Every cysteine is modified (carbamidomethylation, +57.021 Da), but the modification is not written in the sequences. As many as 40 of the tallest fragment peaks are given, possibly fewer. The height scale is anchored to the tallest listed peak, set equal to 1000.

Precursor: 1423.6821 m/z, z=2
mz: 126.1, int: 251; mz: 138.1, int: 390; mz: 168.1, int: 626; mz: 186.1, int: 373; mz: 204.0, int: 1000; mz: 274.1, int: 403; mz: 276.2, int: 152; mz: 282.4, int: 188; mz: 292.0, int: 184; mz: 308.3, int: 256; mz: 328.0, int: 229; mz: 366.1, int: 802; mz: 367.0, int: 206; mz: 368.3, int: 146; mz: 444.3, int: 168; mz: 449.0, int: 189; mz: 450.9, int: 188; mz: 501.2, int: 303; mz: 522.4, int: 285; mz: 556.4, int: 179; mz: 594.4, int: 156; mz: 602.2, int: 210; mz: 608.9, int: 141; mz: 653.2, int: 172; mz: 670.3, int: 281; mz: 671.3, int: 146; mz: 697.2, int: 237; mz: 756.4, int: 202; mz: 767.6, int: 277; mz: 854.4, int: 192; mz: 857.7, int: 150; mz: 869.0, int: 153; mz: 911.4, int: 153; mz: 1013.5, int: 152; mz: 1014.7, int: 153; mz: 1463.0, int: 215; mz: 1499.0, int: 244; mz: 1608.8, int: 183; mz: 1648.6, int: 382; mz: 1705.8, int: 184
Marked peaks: y2 +EK (276.2) | y4 +MD (522.4) | b5 (501.2) | b8 +LGW (857.7) | b7-18 (653.2) | a10 (1013.5)
Possible identities:
  SVQGELGWIASPLEGGWEEVSIMDEK (tentative, 60%)
Measured neutral mass: 2845.350 Da

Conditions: Source organism: Homo sapiens. Cleavage enzyme: trypsin. MS used: Orbitrap Fusion. MS2 resolution: low (0.5 m/z tolerance).